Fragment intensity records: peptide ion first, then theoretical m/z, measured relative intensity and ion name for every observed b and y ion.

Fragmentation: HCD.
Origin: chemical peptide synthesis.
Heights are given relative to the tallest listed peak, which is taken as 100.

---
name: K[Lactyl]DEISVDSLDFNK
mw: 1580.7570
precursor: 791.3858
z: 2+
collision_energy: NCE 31
peak_mz: [147.113, 261.156, 316.150, 408.224, 445.193, 523.251, 558.277, 723.367, 744.377, 838.394, 937.463, 1024.495, 1137.579, 1266.621, 1321.616, 1381.648]
rel_int: [54.0, 23.7, 68.2, 14.9, 100.0, 18.7, 2.3, 18.6, 2.3, 21.4, 13.1, 49.4, 9.3, 17.6, 2.9, 3.9]
label: ["y1", "y2", "b2", "y3", "b3", "y4", "b4", "y6", "b6", "y7", "y8", "y9", "y10", "y11", "b11", "y12"]

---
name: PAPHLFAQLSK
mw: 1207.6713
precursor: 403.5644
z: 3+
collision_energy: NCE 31
peak_mz: [147.113, 169.097, 202.108, 234.145, 258.650, 332.184, 347.229, 367.703, 431.732, 472.272, 475.287, 516.293, 520.798, 546.325, 556.317, 663.361, 693.393, 734.398, 806.477, 862.457, 943.536, 975.541]
rel_int: [51.2, 26.2, 24.2, 100.0, 17.6, 10.0, 20.3, 11.4, 19.1, 47.7, 12.6, 19.2, 39.2, 60.3, 12.1, 13.7, 98.9, 2.6, 19.1, 13.8, 8.6, 0.7]
label: ["y1", "b2", "b4²⁺", "y2", "b5²⁺", "b6²⁺", "y3", "b7²⁺", "b8²⁺", "y8²⁺", "y4", "b5", "y9²⁺", "y5", "y10²⁺", "b6", "y6", "b7", "y7", "b8", "y8", "b9"]

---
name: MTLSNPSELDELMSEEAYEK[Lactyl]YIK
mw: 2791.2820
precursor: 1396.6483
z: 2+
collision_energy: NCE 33
peak_mz: [147.113, 233.095, 260.197, 346.180, 423.260, 433.212, 547.254, 623.376, 752.419, 915.482, 986.519, 1088.493, 1115.562, 1244.604, 1331.637, 1462.677, 1575.761, 1704.804, 1819.831, 1932.915]
rel_int: [27.9, 52.0, 17.0, 13.7, 50.5, 18.4, 22.2, 84.7, 42.8, 40.9, 58.8, 11.2, 46.0, 33.0, 100.0, 94.5, 45.9, 24.8, 30.2, 17.0]
label: ["y1", "b2", "y2", "b3", "y3", "b4", "b5", "y4", "y5", "y6", "y7", "b10", "y8", "y9", "y10", "y11", "y12", "y13", "y14", "y15"]

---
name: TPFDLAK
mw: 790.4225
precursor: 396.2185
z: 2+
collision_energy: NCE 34
peak_mz: [147.113, 199.108, 218.150, 331.234, 345.695, 446.261, 461.203, 593.329, 690.382]
rel_int: [62.8, 11.6, 41.9, 34.4, 56.8, 37.5, 7.2, 100.0, 19.3]
label: ["y1", "b2", "y2", "y3", "y6²⁺", "y4", "b4", "y5", "y6"]

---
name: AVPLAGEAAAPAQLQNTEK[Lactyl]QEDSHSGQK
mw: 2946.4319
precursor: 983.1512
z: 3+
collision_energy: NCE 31
peak_mz: [147.113, 171.113, 268.166, 332.193, 381.250, 419.225, 452.287, 508.226, 509.308, 556.284, 608.284, 638.351, 643.316, 709.388, 758.343, 780.425, 887.385, 964.951, 1015.444, 1048.996, 1120.033, 1155.552, 1248.583, 1284.102, 1344.603, 1559.693, 1687.752, 1928.894, 1999.932]
rel_int: [46.9, 29.9, 13.6, 8.4, 4.3, 28.1, 6.3, 17.4, 3.6, 24.6, 21.2, 6.1, 38.2, 13.7, 19.0, 5.6, 11.7, 21.5, 35.4, 100.0, 20.2, 5.0, 44.7, 18.5, 2.8, 14.1, 10.3, 7.6, 2.2]
label: ["y1", "b2", "b3", "y3", "b4", "y4", "b5", "y9²⁺", "b6", "y5", "y10²⁺", "b7", "y6", "b8", "y7", "b9", "y8", "y16²⁺", "y9", "y18²⁺", "y20²⁺", "y21²⁺", "y23²⁺", "y24²⁺", "y11", "y13", "y14", "y16", "y17"]

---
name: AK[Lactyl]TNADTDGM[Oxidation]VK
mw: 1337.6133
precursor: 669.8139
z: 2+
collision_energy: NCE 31
peak_mz: [147.113, 246.181, 272.160, 373.208, 391.173, 393.217, 450.238, 487.251, 534.237, 547.227, 558.288, 565.265, 634.295, 666.313, 673.315, 774.363, 781.340, 852.377, 966.420, 1067.467, 1093.447]
rel_int: [11.9, 7.2, 100.0, 29.3, 0.6, 2.4, 23.4, 5.4, 1.7, 0.2, 6.2, 9.0, 5.3, 21.6, 0.9, 0.2, 34.6, 22.0, 29.3, 86.7, 0.2]
label: ["y1", "y2", "b2", "b3", "y7²⁺", "y3", "y4", "b4", "y10²⁺", "b10²⁺", "b5", "y5", "y11²⁺", "y6", "b6", "b7", "y7", "y8", "y9", "y10", "b10"]

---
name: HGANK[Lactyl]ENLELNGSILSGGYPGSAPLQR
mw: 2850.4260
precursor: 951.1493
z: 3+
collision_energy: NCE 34
peak_mz: [175.119, 303.178, 355.167, 380.168, 413.233, 468.730, 513.314, 533.252, 584.352, 589.794, 671.383, 675.326, 709.326, 728.405, 823.369, 825.458, 936.453, 988.521, 1045.542, 1065.496, 1102.564, 1178.580, 1189.596, 1292.623, 1302.680, 1349.644, 1415.764, 1436.676, 1502.796, 1549.760]
rel_int: [24.3, 3.9, 2.8, 3.0, 11.1, 10.5, 21.6, 7.5, 4.5, 6.6, 6.1, 15.9, 8.1, 11.2, 7.9, 100.0, 15.1, 9.3, 17.2, 39.8, 32.0, 26.0, 45.4, 8.9, 24.3, 4.0, 5.3, 8.3, 5.9, 3.8]
label: ["y1", "y2", "b6²⁺", "b4", "y8²⁺", "b8²⁺", "y4", "b9²⁺", "y5", "b10²⁺", "y6", "b12²⁺", "b6", "y7", "b7", "y8", "b8", "y9", "y10", "b9", "y11", "b10", "y12", "b11", "y13", "b12", "y14", "b13", "y15", "b14"]

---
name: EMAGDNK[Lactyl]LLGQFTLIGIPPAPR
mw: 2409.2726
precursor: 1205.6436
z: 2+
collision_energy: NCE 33
peak_mz: [175.119, 272.172, 389.149, 440.262, 504.176, 537.314, 650.398, 707.420, 818.335, 820.504, 933.588, 1034.636, 1181.704, 1309.763, 1366.784, 1479.868, 1592.952]
rel_int: [10.3, 5.9, 3.2, 4.8, 3.6, 100.0, 4.3, 18.2, 4.6, 6.2, 6.1, 10.0, 12.0, 5.1, 43.1, 35.5, 12.7]
label: ["y1", "y2", "b4", "y4", "b5", "y5", "y6", "y7", "b7", "y8", "y9", "y10", "y11", "y12", "y13", "y14", "y15"]